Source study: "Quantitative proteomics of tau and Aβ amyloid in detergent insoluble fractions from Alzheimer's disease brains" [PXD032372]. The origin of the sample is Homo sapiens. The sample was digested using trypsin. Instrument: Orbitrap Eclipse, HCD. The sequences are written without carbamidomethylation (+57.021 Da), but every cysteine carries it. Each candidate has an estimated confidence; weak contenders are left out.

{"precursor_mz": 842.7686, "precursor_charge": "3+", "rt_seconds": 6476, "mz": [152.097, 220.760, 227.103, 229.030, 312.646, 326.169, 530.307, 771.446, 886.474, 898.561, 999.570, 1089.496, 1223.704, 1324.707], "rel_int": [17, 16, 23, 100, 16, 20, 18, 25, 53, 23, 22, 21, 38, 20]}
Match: LDLGNNEFGELPEVLDQIQNLR
Confidence in the match: highly likely, 90%
Also possible: none found
Precursor mass error: +3.1 ppm
Cleavages seen: 6 of 21
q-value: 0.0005
Species: Homo sapiens
Observed mass: 2525.284 Da
Residues the ladder does not order: L1-E10, P12-V14, Q17-I18, Q19-R22
Fragment assignments: int. PEV (326.169) | y_4 (530.307) | y_6 (771.446) | y_7 (886.474) | y_8 (999.570) | b_10 (1089.496) | y_11 (1324.707)